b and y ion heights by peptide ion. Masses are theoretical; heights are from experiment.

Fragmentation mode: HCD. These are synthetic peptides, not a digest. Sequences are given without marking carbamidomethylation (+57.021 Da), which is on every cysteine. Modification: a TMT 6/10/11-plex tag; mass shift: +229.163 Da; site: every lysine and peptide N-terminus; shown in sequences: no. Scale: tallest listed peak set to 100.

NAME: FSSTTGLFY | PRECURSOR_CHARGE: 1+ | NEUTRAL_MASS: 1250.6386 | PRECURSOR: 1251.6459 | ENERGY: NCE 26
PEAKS
329.1496: 1 [y2]
377.2386: 11 [b1]
464.2707: 10 [b2]
551.3027: 10 [b3]
652.3503: 19 [b4]
753.3980: 26 [b5]
810.4195: 37 [b6]
875.4146: 1 [y8]
923.5035: 100 [b7]
1070.5720: 91 [b8]
//

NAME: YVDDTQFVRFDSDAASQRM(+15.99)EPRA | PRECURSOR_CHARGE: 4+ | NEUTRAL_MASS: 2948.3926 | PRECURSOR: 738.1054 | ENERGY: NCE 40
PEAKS
343.2088: 69 [y3]
393.2336: 12 [b1]
472.2514: 4 [y4]
492.3019: 8 [b2]
531.2615: 1 [y9(2+)]
566.7800: 3 [y10(2+)]
607.3289: 16 [b3]
667.8095: 1 [y12(2+)]
677.3536: 5 [b9(2+)]
722.3558: 100 [b4]
743.3553: 2 [y19(3+)]
777.7116: 2 [b18(3+)]
808.4013: 11 [b11(2+)]
823.4035: 7 [b5]
909.4308: 38 [b13(2+)]
944.9494: 5 [b14(2+)]
951.4621: 11 [b6]
980.4680: 7 [b15(2+)]
1023.9839: 2 [b16(2+)]
1098.5305: 4 [b7]
//

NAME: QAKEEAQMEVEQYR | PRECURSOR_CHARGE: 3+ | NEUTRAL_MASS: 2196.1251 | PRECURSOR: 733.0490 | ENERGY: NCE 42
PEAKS
175.1190: 96 [y1]
338.1823: 19 [y2]
358.2288: 63 [b1]
393.7655: 13 [b3(2+)]
429.2659: 24 [b2]
458.2868: 22 [b4(2+)]
466.2408: 50 [y3]
522.8081: 57 [b5(2+)]
558.3267: 42 [b6(2+)]
595.2834: 15 [y4]
622.3560: 100 [b7(2+)]
687.8762: 38 [b8(2+)]
694.3519: 32 [y5]
752.3975: 50 [b9(2+)]
801.9317: 7 [b10(2+)]
823.3945: 13 [y6]
920.4590: 8 [y13(2+)]
954.4349: 15 [y7]
1082.4935: 6 [y8]
1153.5306: 16 [y9]
1282.5732: 10 [y10]
1411.6158: 5 [y11]
//

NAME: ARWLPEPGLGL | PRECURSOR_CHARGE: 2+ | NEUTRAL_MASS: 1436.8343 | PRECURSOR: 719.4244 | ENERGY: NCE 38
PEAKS
132.1019: 10 [y1]
189.1234: 25 [y2]
301.2073: 3 [b1]
302.2074: 9 [y3]
359.2289: 4 [y4]
427.2659: 16 [b5(2+)]
456.2816: 67 [y5]
457.3084: 17 [b2]
491.7872: 80 [b6(2+)]
540.3136: 28 [b7(2+)]
568.8243: 100 [b8(2+)]
569.3244: 41 [y10(2+)]
625.3664: 32 [b9(2+)]
643.3878: 7 [b3]
653.8771: 24 [b10(2+)]
682.3770: 5 [y7]
756.4718: 16 [b4]
853.5246: 1 [b5]
982.5671: 33 [b6]
1136.6414: 17 [b8]
1137.6415: 8 [y10]
1249.7255: 2 [b9]
1306.7469: 1 [b10]
//

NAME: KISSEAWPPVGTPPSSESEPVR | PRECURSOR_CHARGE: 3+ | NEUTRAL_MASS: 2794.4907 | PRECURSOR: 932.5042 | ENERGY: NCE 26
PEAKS
175.1190: 1 [y1]
371.2401: 3 [y3]
502.3130: 5 [b5(2+)]
537.8316: 25 [b6(2+)]
542.7671: 16 [y10(2+)]
587.3148: 2 [y5]
630.8713: 59 [b7(2+)]
679.3976: 19 [b8(2+)]
719.8622: 2 [y14(2+)]
768.3887: 100 [y15(2+)]
777.4583: 7 [b10(2+)]
805.9689: 3 [b11(2+)]
856.4928: 8 [b12(2+)]
861.4283: 2 [y16(2+)]
987.4742: 3 [y9]
1003.6188: 3 [b5]
1074.6559: 13 [b6]
1084.5270: 19 [y10]
1185.5746: 3 [y11]
1242.5961: 9 [y12]
1260.7352: 41 [b7]
1341.6644: 2 [y13]
1438.7173: 12 [y14]
1535.7700: 12 [y15]
//

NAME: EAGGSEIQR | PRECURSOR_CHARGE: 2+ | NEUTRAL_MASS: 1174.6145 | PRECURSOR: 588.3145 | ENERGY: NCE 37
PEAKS
175.1190: 60 [y1]
303.1775: 8 [y2]
359.2128: 20 [b1]
416.2616: 16 [y3]
430.2499: 11 [b2]
544.2928: 11 [b4]
631.3249: 18 [b5]
746.3792: 15 [y7]
760.3675: 100 [b6]
817.4163: 46 [y8]
873.4515: 30 [b7]
1001.5101: 26 [b8]
//

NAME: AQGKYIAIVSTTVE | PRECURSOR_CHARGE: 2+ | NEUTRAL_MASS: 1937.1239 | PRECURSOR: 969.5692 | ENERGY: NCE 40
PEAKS
148.0604: 3 [y1]
247.1288: 4 [y2]
301.2073: 6 [b1]
429.2659: 4 [b2]
486.2874: 1 [b3]
595.8685: 100 [b7(2+)]
652.4105: 50 [b8(2+)]
701.9448: 18 [b9(2+)]
745.4608: 8 [b10(2+)]
843.5453: 4 [b4]
1006.6086: 5 [b5]
1119.6926: 4 [b6]
1190.7297: 5 [b7]
1303.8138: 2 [b8]
//

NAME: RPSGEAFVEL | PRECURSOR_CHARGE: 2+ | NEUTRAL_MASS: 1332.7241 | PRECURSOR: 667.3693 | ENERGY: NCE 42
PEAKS
132.1019: 23 [y1]
261.1445: 4 [y2]
378.7137: 91 [b5(2+)]
386.2713: 29 [b1]
414.2323: 84 [b6(2+)]
487.7665: 100 [b7(2+)]
537.3007: 20 [b8(2+)]
601.8220: 10 [b9(2+)]
627.3776: 4 [b4]
756.4202: 43 [b5]
827.4573: 55 [b6]
974.5257: 45 [b7]
1073.5941: 4 [b8]
1202.6367: 2 [b9]
//

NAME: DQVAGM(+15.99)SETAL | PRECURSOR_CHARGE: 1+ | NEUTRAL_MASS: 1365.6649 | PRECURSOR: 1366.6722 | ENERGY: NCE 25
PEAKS
345.1971: 25 [b1]
473.2557: 28 [b2]
572.3242: 84 [b3]
643.3613: 100 [b4]
700.3827: 32 [b5]
724.3182: 2 [y7]
795.3553: 6 [y8]
847.4181: 48 [b6]
894.4237: 2 [y9]
934.4501: 23 [b7]
1022.4823: 12 [y10]
1063.4928: 60 [b8]
1164.5404: 57 [b9]
1235.5775: 89 [b10]
//